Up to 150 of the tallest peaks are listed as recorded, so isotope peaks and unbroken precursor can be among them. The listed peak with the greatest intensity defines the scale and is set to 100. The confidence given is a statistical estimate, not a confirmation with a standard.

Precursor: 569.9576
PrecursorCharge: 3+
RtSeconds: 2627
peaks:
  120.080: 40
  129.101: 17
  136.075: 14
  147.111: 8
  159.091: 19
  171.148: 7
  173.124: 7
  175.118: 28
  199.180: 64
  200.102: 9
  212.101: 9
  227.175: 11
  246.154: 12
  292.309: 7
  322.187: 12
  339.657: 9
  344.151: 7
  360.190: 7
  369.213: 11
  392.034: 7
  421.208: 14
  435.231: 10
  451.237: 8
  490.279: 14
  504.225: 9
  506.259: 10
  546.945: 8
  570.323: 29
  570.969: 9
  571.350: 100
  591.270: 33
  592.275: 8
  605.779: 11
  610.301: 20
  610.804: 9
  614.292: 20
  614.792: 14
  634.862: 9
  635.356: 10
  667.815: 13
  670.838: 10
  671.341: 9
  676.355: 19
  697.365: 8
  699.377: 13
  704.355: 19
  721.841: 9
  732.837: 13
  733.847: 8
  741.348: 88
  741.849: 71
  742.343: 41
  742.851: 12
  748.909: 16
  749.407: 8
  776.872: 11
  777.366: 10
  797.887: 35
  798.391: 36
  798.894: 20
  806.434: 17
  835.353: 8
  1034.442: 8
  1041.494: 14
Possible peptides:
  IIFDRDHNVFEFR (99%)
Theoretical neutral mass: 1706.8529 Da
Precursor error: -1.1 ppm
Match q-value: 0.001
Source protein: Ceramide kinase 1 (cerk-1, Q9TZI1)
Taxon: Caenorhabditis elegans
What each peak is: 120.080 (Imm-F) | 175.118 (y1) | 199.180 (a2) | 227.175 (b2) | 322.187 (y2) | 506.259 (b8++) | 610.301 (y9++) | 610.804 (y9++ iso1) | 667.815 (y10++) | 697.365 (y5) | 732.837 (y11-NH3++) | 741.348 (y11++) | 741.849 (y11++ iso1) | 797.887 (y12++) | 798.391 (y12++ iso1) | 798.894 (y12++ iso2)

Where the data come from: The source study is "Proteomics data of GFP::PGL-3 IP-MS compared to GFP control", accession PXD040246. Taxon: Caenorhabditis elegans. Peptides were generated by digestion with trypsin. The measurements used Orbitrap Exploris 480 as the mass spectrometer and HCD for fragmentation.